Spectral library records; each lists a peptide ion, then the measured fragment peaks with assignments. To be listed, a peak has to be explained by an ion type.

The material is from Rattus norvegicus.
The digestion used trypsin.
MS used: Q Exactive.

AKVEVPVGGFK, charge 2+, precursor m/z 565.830
1. 120.081;14 imm F
2. 129.102;100 y1-H2O
3. 130.086;7 y1-NH3
4. 147.113;12 y1
5. 169.133;5 internal VP-CO
6. 183.114;7 b2-NH3
7. 197.128;4 internal VP
8. 200.140;26 b2
9. 201.125;8 internal VE-CO
10. 229.118;13 internal VE
11. 281.199;6 b3-H2O
12. 294.180;4 y2
13. 299.207;11 b3
14. 311.171;5 internal PVGG
15. 351.202;5 y3
16. 408.225;17 y4
17. 458.236;4 internal PVGGF
18. 604.342;59 y6
19. 703.411;14 y7
20. 814.451;5 y8-H2O
21. 832.450;23 y8
22. 931.531;31 y9
How sure: confident, 99%

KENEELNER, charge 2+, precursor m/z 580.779
1. 158.092;14 y1-NH3
2. 175.118;100 y1
3. 240.135;25 b2-H2O
4. 241.119;10 b2-NH3
5. 287.133;21 y2-NH3
6. 418.201;13 y3
7. 531.286;26 y4
8. 572.270;13 parent-NH3 2+
9. 660.329;23 y5
10. 789.382;22 y6
11. 886.381;16 y7-NH3
12. 903.407;87 y7
13. 1014.451;17 y8-H2O
14. 1015.438;8 y8-NH3
15. 1032.464;86 y8
How sure: confident, 99%

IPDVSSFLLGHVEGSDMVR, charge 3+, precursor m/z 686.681
1. 120.080;100 imm F
2. 175.119;35 y1
3. 211.145;18 b2
4. 312.154;20 internal PDV
5. 405.224;27 y3
6. 664.313;11 y6
7. 793.353;41 y7
8. 817.400;11 y15 2+
9. 892.412;30 y8
10. 1086.502;43 y10
11. 1199.579;28 y11
How sure: confident, 99%